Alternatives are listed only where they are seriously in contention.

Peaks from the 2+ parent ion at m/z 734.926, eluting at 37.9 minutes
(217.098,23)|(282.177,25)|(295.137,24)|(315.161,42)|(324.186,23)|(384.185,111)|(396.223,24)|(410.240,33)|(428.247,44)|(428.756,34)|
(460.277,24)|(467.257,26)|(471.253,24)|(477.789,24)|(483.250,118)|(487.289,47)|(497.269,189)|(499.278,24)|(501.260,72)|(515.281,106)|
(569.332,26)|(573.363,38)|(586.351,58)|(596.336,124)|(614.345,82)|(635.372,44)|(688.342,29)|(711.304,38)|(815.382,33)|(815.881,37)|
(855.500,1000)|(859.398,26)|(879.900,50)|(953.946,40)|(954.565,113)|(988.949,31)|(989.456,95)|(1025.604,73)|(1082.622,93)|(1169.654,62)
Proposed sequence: LSVSGAVPGQIATLR - 90%
PTMs: none
Elemental formula: C64H113N19O20
Calculated mass: 1467.8409 Da
Share of listed intensity explained: 67%
Backbone bonds with an ion: 7 of 14
Neutral mass: 1467.837 Da
Stretches of unproven order: L1-V3, P8-Q10, A12-R15
Assignments: 282.177 [b3-H2O], 396.223 [int(PGQI)], 428.247 [y8(2+)], 460.277 [y4], 467.257 [int(PGQIA)], 477.789 [y9(2+)], 497.269 [b6-H2O], 515.281 [b6], 573.363 [y5], 586.351 [a7], 596.336 [b7-H2O], 614.345 [b7], 855.500 [y8], 954.565 [y9], 1025.604 [y10], 1082.622 [y11], 1169.654 [y12]

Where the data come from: The sample was obtained from Mycobacterium phage Bxb1. Conditions of this sample: material: purified phage particles; extract: SDS lysate, S-trap tryptic digest. Digestion was done with trypsin. Measurements were performed with timsTOF Pro 2 as the instrument.